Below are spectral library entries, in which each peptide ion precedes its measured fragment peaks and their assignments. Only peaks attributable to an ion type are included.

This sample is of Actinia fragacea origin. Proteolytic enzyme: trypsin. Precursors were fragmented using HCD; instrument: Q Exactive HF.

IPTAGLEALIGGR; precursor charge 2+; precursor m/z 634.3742
-----
(102.056,2) "imm. E"
(143.118,3) "internal-GL-CO"
(145.097,6) "internal-TA-CO"
(155.082,3) "internal-TA-H2O"
(171.113,27) "internal-GL"
(173.092,6) "internal-TA"
(175.119,6) "y1"
(181.097,15) "internal-PT-H2O"
(183.149,27) "a2"
(199.108,36) "internal-PT"
(211.144,27) "b2"
(212.103,4) "internal-TAG-H2O"
(230.114,6) "internal-TAG"
(232.141,3) "y2"
(242.150,4) "internal-AGL"
(243.134,4) "internal-LE"
(252.135,19) "internal-PTA-H2O"
(270.145,13) "internal-PTA"
(289.162,25) "y3"
(294.182,4) "b3-H2O"
(312.192,10) "b3"
(327.166,15) "internal-PTAG"
(355.234,5) "a4"
(365.219,5) "b4-H2O"
(371.192,5) "internal-AGLE"
(383.229,6) "b4"
(402.246,20) "y4"
(412.255,13) "a5"
(422.241,6) "b5-H2O"
(440.250,15) "b5"
(515.329,17) "y5"
(520.298,9) "y11-H2O(2+)"
(525.339,4) "a6"
(553.336,2) "b6"
(568.823,6) "y12-H2O(2+)"
(577.830,100) "y12(2+)"
(586.367,41) "y6"
(697.398,3) "y7-H2O"
(715.409,54) "y7"
(753.414,8) "b8"
(828.493,19) "y8"
(866.495,3) "b9"
(885.514,78) "y9"
(956.551,91) "y10"
(1039.591,5) "y11-H2O"
(1057.599,98) "y11"
(1154.650,25) "y12"
-----
Confidence in the match: 0.99

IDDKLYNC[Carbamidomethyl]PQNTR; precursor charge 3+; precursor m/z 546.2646
-----
(101.071,4) "imm. Q"
(112.087,5) "imm. R-NH3"
(133.043,23) "imm. C(cam)"
(136.076,14) "imm. Y"
(175.119,27) "y1"
(201.124,13) "a2"
(216.098,25) "internal-NT"
(226.119,9) "internal-PQ"
(229.119,10) "b2"
(244.130,6) "internal-DK"
(276.167,6) "y2"
(308.164,18) "y5(2+)"
(357.213,5) "internal-DKL"
(359.156,4) "internal-DDK"
(390.210,16) "y3"
(454.230,11) "b4-H2O"
(472.241,16) "b4"
(501.241,6) "y4-NH3"
(518.267,16) "y4"
(585.327,5) "b5"
(598.294,8) "y5-NH3"
(615.321,100) "y5"
(647.321,4) "y10(2+)"
(748.387,6) "b6"
(753.834,6) "y12-NH3(2+)"
(762.347,10) "y12(2+)"
(775.350,16) "y6"
(862.432,5) "b7"
(872.369,4) "y7-NH3"
(889.393,20) "y7"
(1035.432,6) "y8-NH3"
(1052.456,30) "y8"
(1165.539,10) "y9"
-----
Confidence in the match: 0.99

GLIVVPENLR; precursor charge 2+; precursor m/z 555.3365
-----
(102.055,9) "imm. E"
(143.117,28) "a2"
(171.112,17) "b2"
(175.118,17) "y1"
(284.195,39) "b3"
(314.673,7) "y5(2+)"
(355.268,6) "a4"
(383.263,17) "b4"
(402.243,7) "y3"
(611.311,7) "y5-NH3"
(628.338,100) "y5"
(727.405,54) "y6"
(826.474,50) "y7"
(939.552,7) "y8"
-----
Confidence in the match: 0.99

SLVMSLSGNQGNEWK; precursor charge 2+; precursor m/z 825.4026
-----
(101.071,12) "imm. Q"
(129.103,40) "y1-H2O"
(130.087,9) "y1-NH3"
(147.113,20) "y1"
(159.092,9) "imm. W"
(173.129,40) "a2"
(201.124,100) "b2"
(282.182,8) "b3-H2O"
(300.192,62) "b3"
(333.193,17) "y2"
(576.276,8) "y4"
(633.299,14) "y5"
(761.356,8) "y6"
(875.385,8) "y7"
(932.420,34) "y8"
(1019.449,62) "y9"
(1132.533,16) "y10"
(1219.565,40) "y11"
(1350.607,31) "y12"
-----
Confidence in the match: 0.99